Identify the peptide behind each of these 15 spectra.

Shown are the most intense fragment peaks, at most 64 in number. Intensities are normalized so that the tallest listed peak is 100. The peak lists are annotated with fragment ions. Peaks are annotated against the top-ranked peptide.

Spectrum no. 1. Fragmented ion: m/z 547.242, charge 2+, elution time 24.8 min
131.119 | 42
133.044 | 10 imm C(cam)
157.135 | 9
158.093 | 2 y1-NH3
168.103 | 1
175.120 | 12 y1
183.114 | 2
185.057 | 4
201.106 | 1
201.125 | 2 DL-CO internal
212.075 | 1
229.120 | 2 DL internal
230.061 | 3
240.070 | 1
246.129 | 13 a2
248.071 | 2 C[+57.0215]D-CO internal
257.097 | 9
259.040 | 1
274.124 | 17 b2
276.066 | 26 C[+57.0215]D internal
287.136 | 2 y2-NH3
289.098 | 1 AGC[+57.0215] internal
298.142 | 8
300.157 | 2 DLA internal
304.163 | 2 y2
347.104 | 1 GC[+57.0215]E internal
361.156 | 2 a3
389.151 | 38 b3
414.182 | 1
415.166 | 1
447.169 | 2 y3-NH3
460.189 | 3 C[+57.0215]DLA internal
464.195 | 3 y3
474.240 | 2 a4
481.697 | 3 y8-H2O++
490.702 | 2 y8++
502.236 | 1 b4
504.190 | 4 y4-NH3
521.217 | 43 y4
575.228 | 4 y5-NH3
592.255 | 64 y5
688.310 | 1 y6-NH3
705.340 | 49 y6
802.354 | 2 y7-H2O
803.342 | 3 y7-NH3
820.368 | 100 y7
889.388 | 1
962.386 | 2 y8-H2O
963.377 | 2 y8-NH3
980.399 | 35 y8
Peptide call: LC[+57.0215]DLAGC[+57.0215]ER
Conf.: confident, 99%
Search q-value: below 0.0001
Residues the ladder does not order: none

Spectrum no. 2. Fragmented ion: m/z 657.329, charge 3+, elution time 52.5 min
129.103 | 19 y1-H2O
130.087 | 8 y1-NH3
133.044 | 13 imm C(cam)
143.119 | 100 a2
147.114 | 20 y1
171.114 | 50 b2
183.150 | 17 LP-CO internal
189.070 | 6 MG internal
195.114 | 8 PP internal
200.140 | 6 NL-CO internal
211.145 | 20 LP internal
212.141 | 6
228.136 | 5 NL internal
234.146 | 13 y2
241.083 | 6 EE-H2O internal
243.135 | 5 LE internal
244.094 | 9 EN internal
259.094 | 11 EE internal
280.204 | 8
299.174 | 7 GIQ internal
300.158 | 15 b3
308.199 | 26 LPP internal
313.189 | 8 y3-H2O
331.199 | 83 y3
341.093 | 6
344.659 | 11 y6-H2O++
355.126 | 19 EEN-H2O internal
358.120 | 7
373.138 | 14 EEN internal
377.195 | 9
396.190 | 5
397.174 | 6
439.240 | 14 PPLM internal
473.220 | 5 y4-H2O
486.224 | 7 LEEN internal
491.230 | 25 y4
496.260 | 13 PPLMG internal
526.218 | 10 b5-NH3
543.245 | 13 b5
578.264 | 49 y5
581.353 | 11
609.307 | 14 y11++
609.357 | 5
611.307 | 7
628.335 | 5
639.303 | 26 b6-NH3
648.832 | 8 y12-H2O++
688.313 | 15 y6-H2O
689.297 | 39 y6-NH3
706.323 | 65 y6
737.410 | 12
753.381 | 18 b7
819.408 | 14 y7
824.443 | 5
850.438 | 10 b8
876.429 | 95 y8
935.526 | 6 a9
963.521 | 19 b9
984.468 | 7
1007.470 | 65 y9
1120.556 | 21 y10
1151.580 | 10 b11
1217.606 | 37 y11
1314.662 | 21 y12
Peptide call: GLEENLPPLMGIQSC[+57.0215]PSK
Conf.: confident, 99%
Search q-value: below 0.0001
Residues the ladder does not order: G1-L2, E4-N5

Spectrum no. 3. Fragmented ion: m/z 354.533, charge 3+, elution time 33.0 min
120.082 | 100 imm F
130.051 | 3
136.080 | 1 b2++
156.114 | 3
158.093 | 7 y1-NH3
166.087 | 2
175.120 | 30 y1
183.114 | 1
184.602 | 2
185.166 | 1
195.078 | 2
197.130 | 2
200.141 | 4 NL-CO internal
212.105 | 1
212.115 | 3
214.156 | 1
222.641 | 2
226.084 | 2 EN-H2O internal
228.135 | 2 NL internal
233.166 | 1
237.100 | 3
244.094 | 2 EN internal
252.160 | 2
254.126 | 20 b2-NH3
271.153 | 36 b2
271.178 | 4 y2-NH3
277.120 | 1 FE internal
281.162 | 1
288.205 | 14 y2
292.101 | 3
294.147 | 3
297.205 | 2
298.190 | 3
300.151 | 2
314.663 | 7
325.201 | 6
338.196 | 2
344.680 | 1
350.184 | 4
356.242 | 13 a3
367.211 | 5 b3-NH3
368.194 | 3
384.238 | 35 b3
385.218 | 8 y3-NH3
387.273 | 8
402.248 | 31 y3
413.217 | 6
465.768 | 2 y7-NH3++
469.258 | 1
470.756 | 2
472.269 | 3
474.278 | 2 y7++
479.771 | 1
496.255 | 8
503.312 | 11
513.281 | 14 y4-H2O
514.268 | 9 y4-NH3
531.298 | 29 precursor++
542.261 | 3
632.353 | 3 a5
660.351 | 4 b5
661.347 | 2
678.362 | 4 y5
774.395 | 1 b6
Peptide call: NRLFENLR
Conf.: confident, 99%
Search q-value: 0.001
Residues the ladder does not order: F4-E5

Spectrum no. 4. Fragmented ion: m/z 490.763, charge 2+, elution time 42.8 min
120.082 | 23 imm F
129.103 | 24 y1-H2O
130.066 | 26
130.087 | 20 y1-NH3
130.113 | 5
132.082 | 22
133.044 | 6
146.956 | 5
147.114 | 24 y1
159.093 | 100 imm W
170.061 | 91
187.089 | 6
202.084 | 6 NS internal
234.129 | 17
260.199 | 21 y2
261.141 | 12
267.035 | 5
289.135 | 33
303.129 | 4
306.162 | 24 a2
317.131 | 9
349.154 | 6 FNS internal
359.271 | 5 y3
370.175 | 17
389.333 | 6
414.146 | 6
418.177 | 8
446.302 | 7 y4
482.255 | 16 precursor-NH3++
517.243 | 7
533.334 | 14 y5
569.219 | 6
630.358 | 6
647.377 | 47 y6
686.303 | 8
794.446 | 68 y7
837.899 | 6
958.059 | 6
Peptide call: WFNSSVLK
Conf.: confident, 99%
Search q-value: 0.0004
Residues the ladder does not order: none

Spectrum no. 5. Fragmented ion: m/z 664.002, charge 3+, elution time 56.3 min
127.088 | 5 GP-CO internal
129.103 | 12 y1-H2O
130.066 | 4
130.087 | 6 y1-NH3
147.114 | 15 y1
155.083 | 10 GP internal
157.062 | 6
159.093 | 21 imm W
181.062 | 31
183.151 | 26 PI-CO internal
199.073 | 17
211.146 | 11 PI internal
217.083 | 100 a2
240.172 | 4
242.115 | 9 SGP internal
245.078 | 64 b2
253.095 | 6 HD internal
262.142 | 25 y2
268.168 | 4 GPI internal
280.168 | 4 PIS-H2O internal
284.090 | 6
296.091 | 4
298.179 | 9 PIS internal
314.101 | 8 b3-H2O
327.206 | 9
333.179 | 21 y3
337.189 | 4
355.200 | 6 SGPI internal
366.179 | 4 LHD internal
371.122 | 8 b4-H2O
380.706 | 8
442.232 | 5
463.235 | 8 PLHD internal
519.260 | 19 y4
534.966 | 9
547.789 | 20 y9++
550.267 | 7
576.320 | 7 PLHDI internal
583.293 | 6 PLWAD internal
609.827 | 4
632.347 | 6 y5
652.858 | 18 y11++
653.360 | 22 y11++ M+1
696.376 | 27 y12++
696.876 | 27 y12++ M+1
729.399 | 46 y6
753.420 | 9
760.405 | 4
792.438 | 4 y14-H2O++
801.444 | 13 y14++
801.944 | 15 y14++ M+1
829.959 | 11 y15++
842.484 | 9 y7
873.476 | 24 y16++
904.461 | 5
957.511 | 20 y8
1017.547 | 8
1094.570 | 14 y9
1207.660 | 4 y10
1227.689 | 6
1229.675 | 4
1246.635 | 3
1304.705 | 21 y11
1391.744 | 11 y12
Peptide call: DESGPISPLHDIPLWADK
Conf.: confident, 99%
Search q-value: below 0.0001
Residues the ladder does not order: D1-E2, P5-I6

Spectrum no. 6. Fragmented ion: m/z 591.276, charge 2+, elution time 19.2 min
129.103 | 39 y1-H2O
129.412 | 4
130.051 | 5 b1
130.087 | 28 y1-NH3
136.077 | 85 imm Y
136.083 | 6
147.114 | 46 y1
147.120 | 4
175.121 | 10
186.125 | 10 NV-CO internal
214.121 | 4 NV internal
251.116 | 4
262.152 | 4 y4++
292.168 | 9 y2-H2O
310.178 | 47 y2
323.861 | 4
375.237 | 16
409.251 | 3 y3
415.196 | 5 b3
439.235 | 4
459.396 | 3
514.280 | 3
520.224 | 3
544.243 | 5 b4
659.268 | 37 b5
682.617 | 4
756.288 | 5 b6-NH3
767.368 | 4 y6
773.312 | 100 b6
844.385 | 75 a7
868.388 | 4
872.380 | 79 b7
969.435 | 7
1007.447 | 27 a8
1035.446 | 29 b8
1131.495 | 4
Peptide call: [+42.0106]-SEREDNVYK
Conf.: confident, 99%
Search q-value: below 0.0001
Residues the ladder does not order: E2-R3

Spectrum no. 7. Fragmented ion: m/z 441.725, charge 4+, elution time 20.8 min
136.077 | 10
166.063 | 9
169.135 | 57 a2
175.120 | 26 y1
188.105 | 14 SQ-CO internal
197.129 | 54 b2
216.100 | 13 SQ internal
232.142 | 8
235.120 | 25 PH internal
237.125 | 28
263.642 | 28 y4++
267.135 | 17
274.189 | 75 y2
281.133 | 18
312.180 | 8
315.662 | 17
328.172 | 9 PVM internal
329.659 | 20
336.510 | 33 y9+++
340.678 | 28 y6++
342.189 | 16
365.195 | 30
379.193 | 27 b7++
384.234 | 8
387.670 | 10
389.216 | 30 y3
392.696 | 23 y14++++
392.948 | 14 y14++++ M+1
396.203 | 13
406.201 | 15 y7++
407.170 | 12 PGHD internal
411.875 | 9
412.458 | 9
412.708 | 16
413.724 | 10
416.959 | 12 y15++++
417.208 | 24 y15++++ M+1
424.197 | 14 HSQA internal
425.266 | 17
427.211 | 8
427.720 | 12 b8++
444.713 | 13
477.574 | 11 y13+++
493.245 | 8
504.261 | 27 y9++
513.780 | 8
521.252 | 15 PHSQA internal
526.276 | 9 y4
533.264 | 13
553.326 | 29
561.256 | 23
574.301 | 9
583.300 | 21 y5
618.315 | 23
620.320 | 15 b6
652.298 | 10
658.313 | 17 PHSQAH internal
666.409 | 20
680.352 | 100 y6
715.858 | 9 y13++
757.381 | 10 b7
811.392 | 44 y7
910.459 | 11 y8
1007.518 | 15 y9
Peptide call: VPHSQAHPVMPGHDVR
Conf.: confident, 99%
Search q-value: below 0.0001
Residues the ladder does not order: S4-A6

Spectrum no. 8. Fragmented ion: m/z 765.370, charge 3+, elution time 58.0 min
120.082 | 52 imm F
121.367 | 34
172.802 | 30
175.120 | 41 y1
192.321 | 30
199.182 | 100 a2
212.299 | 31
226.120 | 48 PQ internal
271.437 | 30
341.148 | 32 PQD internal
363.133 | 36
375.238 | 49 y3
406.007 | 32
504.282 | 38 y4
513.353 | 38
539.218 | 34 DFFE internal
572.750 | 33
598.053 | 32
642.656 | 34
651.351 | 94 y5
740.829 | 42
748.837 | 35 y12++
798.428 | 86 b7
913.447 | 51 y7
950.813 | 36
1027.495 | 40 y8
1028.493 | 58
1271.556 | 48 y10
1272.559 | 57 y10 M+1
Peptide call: LLTDQNLPQDENDFFESLR
Conf.: probable, 90%
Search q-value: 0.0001
Residues the ladder does not order: L1-L7, P8-Q9, D10-E11, D13-F14, S17-L18

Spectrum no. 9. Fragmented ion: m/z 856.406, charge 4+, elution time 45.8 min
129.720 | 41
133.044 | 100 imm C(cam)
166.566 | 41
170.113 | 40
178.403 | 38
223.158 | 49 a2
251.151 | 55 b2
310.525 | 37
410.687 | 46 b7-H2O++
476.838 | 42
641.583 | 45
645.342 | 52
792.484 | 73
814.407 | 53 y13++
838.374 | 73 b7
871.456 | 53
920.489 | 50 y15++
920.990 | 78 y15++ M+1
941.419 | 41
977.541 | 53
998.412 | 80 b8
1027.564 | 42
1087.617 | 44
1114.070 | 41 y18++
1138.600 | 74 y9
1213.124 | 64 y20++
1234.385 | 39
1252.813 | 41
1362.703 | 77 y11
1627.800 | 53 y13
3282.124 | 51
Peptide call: HLEENNTC[+57.0215]PTC[+57.0215]NIVIHQSHPLQYISFDR
Conf.: probable, 90%
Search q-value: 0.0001
Residues the ladder does not order: H1-L2, E3-T7, P9-T10, C11-I13, V14-I15, H16-Q17, S18-H19, P20-R28

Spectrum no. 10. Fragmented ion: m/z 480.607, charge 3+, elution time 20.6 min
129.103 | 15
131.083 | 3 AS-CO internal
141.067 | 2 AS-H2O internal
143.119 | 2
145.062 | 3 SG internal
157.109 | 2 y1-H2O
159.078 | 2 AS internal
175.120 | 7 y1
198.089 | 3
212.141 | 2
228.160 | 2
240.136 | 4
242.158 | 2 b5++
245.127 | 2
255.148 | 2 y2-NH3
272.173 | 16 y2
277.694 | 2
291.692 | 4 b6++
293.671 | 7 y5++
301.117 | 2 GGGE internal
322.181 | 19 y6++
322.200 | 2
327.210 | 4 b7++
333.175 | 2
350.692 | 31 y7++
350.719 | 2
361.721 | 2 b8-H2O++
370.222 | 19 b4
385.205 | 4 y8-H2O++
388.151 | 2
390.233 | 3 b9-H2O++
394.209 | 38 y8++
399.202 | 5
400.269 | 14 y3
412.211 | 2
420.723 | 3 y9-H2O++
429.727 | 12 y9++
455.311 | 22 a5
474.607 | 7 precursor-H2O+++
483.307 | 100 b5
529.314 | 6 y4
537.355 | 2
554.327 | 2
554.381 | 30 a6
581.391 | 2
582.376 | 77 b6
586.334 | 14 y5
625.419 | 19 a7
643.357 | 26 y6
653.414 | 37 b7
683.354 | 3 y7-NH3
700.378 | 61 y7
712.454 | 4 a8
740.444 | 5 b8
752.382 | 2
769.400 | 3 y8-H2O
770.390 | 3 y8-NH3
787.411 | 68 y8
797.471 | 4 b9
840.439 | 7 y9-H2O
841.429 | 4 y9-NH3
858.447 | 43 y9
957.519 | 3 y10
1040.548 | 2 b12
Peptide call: RGVGLVASGGGEKPR
Conf.: confident, 99%
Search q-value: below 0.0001
Residues the ladder does not order: R1-G4

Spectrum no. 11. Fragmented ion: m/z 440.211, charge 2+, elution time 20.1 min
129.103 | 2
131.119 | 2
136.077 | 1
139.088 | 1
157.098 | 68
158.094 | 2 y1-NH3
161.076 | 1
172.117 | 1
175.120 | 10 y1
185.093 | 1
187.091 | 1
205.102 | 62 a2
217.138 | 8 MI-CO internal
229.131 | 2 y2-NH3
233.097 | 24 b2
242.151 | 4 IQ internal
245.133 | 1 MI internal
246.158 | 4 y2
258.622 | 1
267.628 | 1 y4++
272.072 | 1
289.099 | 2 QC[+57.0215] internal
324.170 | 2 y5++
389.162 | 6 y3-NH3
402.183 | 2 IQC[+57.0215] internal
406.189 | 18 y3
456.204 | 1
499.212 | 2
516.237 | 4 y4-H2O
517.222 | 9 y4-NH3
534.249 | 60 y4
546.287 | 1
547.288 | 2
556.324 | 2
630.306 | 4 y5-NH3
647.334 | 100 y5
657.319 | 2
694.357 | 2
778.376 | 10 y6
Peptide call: TMIQC[+57.0215]AR
Conf.: confident, 99%
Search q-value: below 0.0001
Residues the ladder does not order: none

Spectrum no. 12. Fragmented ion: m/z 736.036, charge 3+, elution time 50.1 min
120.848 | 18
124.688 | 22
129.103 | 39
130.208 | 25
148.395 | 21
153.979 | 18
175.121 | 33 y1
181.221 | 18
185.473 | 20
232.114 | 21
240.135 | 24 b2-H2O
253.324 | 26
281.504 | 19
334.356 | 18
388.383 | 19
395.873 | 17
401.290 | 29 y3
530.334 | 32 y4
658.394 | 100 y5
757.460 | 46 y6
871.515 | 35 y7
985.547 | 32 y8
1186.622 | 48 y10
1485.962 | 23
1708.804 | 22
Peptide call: EKFDLQC[+57.0215]VSNNNVQELLR
Conf.: probable, 90%
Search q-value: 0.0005
Residues the ladder does not order: E1-V8, S9-N10

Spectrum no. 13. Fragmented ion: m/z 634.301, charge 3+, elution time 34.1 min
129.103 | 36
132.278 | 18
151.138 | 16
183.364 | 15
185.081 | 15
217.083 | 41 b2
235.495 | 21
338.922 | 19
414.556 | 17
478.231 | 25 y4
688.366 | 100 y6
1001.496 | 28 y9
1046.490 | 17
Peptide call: SEINVDQNPSEPLSESR
Conf.: probable, 90%
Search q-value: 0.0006
Residues the ladder does not order: S1-E2, I3-N8, P9-E11, P12-L13, S14-R17

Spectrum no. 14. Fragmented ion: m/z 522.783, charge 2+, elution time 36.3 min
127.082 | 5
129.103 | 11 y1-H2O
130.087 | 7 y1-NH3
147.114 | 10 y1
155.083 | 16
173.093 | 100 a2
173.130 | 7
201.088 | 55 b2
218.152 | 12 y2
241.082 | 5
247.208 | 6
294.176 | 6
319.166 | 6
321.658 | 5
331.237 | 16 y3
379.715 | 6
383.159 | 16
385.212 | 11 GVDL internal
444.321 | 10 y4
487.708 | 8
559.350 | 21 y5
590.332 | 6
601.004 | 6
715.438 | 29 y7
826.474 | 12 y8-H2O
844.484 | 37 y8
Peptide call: AEEGVDLLAK
Conf.: confident, 99%
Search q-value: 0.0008
Residues the ladder does not order: A1-E2, G4-V5

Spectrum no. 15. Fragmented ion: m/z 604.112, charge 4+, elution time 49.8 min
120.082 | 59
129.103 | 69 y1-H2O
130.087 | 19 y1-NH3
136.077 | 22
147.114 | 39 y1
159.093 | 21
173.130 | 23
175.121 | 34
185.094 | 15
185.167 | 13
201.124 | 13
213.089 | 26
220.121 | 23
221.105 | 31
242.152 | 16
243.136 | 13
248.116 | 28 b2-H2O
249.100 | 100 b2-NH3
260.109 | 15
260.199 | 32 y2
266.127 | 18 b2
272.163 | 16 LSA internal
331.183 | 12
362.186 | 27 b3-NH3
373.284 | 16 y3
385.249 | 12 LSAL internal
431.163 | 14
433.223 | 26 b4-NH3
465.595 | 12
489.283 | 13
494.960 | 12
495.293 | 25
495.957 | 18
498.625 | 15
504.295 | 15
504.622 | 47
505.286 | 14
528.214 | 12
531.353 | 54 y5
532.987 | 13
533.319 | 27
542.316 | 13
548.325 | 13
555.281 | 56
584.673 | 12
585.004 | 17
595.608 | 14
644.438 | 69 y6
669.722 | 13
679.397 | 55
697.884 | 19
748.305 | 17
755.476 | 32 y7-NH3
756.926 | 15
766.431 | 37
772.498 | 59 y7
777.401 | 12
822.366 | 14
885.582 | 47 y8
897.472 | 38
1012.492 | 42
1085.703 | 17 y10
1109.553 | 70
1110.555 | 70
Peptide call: QHLAVSHEKGKITVLQLSALLK
Conf.: probable, 90%
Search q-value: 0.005
Residues the ladder does not order: Q1-H2, L3-I12, T13-V14, S18-A19

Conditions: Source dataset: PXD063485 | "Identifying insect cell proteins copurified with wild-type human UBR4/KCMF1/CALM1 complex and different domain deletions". The analysed material came from Trichoplusia ni. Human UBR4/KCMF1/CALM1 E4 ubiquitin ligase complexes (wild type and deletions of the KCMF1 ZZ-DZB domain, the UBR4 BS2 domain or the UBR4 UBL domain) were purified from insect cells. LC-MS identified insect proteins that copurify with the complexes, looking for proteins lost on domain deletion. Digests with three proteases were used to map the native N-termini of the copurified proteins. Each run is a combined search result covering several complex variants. Recorded for this sample: strain: High Five cells; material: purified recombinant human UBR4/KCMF1/CALM1 complex with copurified insect proteins; extract: HisTrap affinity and size-exclusion purification. The enzyme used for digestion was trypsin. Instrument: Orbitrap Exploris 480, HCD.